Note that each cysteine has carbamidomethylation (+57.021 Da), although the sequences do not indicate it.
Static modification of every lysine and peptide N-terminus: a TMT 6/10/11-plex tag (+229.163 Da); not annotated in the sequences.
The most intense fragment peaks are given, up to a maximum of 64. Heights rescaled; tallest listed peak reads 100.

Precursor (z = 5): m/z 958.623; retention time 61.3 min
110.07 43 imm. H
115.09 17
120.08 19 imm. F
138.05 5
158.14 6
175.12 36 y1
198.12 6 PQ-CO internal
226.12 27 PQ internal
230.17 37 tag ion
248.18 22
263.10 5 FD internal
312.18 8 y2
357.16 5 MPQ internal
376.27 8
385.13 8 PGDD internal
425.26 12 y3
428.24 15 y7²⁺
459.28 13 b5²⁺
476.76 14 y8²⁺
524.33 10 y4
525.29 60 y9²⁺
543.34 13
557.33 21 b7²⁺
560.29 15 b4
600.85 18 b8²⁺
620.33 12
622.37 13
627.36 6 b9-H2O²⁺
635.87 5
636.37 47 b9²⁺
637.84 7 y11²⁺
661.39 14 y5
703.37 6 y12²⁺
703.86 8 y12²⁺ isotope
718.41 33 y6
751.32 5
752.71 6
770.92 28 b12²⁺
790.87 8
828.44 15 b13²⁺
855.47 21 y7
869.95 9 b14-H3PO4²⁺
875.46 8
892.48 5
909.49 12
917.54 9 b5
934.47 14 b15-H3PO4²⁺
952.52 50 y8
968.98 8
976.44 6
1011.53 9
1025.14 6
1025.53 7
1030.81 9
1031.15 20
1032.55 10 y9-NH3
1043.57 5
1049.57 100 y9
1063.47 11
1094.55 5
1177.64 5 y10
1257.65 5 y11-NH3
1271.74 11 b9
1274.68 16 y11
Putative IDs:
#1 GSGEKPVSAPGDDT(ph)ES(ph)LHS(ph)QGEEEFDMPQPPHGHVLHR (95%)
Molecular formula: C189[13C]8H303N54[15N]2O75P3S | Bonds covered: 19 of 37 | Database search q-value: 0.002 | Protein match: TP53-binding protein 1 (TP53BP1, Q12888) | Organism: Homo sapiens

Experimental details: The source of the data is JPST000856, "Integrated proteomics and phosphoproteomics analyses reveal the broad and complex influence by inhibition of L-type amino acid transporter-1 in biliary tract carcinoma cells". The analysed material came from Homo sapiens. Conditions of this sample: strain: KKU-213; material: biliary tract cancer cells; extract: IMAC phosphopeptide enrichment. Digestion: trypsin. Instrument = Q Exactive.